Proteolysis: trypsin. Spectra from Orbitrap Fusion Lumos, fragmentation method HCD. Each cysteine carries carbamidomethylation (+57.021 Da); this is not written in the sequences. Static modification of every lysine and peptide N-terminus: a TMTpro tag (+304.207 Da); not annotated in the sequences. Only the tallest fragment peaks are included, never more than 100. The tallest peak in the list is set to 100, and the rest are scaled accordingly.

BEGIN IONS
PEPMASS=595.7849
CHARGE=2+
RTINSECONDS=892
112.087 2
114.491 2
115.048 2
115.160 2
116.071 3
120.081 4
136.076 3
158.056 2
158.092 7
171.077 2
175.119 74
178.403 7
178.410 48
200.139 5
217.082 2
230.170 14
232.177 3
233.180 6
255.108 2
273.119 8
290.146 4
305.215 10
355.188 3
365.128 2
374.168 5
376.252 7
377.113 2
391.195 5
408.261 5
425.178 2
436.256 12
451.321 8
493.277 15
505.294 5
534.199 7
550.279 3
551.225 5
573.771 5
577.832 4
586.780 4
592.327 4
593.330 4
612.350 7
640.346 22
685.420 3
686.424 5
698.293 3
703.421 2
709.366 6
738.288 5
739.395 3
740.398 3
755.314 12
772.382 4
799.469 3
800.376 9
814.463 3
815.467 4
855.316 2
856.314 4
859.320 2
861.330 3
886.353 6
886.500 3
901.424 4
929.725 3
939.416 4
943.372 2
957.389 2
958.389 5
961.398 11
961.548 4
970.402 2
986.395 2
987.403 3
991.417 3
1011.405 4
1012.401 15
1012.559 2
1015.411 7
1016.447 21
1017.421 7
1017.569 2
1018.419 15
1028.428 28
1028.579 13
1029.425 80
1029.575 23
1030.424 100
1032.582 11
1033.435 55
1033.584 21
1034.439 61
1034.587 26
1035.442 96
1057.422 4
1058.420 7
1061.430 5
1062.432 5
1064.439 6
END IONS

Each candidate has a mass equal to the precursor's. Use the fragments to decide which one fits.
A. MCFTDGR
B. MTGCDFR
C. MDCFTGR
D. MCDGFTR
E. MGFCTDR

MGFCTDR, choice E. Count the b and y ions that match: 4 for A, 4 for B, 4 for C, 4 for D and 12 for E.

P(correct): 99%
Ions assigned:
m/z 112.087: immonium R-NH3
m/z 120.081: immonium F
m/z 158.092: y1-NH3
m/z 175.119: y1
m/z 273.119: y2-NH3
m/z 290.146: y2
m/z 305.215: intact tag
m/z 365.128: internal GFC
m/z 374.168: y3-NH3
m/z 377.113: internal CTD
m/z 391.195: y3
m/z 408.261: a1
m/z 436.256: b1
m/z 493.277: b2
m/z 534.199: y4-NH3
m/z 551.225: y4
m/z 586.780: precursor-H2O(2+)
m/z 612.350: a3
m/z 640.346: b3
m/z 698.293: y5
m/z 738.288: y6-NH3
m/z 755.314: y6
m/z 772.382: a4
m/z 800.376: b4
m/z 901.424: b5
m/z 1016.447: b6